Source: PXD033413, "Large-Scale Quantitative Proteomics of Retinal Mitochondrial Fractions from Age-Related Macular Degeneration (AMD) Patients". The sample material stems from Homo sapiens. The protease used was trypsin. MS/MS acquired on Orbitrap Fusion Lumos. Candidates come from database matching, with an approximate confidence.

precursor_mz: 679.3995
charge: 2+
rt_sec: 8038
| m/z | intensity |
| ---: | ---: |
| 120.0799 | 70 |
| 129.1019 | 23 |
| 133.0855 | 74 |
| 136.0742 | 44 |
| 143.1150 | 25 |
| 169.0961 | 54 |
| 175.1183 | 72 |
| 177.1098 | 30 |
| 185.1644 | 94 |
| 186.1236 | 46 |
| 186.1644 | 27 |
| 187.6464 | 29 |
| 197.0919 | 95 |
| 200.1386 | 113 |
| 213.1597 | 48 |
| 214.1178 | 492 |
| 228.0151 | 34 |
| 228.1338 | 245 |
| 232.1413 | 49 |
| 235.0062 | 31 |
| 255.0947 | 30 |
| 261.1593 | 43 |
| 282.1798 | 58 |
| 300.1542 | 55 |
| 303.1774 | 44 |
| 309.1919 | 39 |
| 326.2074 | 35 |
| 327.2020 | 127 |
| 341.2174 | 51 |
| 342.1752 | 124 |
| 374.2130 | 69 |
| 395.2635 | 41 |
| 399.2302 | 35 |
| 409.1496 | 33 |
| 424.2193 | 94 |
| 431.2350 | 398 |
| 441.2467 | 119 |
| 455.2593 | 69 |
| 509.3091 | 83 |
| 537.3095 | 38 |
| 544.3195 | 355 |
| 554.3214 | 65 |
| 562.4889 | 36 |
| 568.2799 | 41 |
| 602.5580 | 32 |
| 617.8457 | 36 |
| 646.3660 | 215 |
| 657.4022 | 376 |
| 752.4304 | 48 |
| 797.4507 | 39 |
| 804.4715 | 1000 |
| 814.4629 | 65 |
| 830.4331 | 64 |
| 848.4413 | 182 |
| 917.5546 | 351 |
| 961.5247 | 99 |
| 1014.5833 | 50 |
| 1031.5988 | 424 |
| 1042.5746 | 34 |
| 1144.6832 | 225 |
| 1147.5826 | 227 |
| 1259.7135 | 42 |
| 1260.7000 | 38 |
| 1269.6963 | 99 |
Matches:
1) VNLNIFLLGAAGR, 0.99
Modified residues: none
Elemental formula: C62H104N18O16
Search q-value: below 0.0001
From protein: Prominin-1 (PROM1, O43490)
Position in protein: 603-615
Precursor neutral mass: 1356.784 Da
Peak assignments: 120.08 is Imm-F, 175.12 is y1, 186.12 is a2, 197.09 is b2-NH3, 200.14 is internal NL-CO, 214.12 is b2, 228.13 is internal NL, 232.14 is y2, 261.16 is internal IF, 303.18 is y3, 309.19 is b3-H2O, 327.20 is b3, 341.22 is internal LNI, 342.18 is internal NLN, 374.21 is y4, 424.22 is b4-NH3, 431.24 is y5, 441.25 is b4, 455.26 is internal NLNI, 544.32 is y6, 657.40 is y7, 797.45 is b7-NH3, 804.47 is y8, 917.55 is y9, 1031.60 is y10, 1144.68 is y11